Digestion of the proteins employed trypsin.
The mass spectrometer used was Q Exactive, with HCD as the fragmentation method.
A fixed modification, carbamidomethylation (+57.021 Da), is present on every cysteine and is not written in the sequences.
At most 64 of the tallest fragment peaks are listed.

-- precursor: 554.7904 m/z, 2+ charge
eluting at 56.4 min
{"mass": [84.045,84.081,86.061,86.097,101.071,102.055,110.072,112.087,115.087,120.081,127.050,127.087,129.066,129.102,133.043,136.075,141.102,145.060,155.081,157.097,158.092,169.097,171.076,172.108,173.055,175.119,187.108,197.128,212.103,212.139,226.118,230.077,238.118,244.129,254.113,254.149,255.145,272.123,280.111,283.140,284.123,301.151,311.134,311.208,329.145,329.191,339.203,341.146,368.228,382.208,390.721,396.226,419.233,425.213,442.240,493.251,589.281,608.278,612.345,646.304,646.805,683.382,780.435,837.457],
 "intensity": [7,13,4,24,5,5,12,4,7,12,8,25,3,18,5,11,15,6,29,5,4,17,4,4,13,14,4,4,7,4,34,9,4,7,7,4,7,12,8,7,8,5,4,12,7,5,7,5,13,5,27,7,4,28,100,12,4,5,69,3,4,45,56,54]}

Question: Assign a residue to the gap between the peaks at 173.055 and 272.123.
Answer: Between the peaks lies a gap of 99.068, matching valine (V), for which the residue mass is 99.068.

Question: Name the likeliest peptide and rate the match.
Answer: GDVGPAGLP[+15.9949]GPR
Conf.: fairly confident

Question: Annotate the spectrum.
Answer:
86.097 imm(L/I)
101.071 int. AG-CO
112.087 imm(R-NH3)
127.087 int. GP-CO
129.066 int. AG
129.102 int. VG-CO
141.102 int. PA-CO
145.060 a2
155.081 int. GP
157.097 int. VG
158.092 y1-NH3
169.097 int. PA
171.076 int. P[+15.9949]G
173.055 b2
175.119 y1
226.118 int. GPA
244.129 a3
254.113 b3-H2O
254.149 int. VGP
255.145 y2-NH3
272.123 b3
283.140 int. GPAG
301.151 a4
311.134 b4-H2O
329.145 b4
329.191 y3
339.203 int. PAGL
382.208 y8-NH3^2+
390.721 y8^2+
419.233 y9^2+
425.213 y4-NH3
442.240 y4
612.345 y6
683.382 y7
780.435 y8
837.457 y9

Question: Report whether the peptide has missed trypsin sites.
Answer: There are none.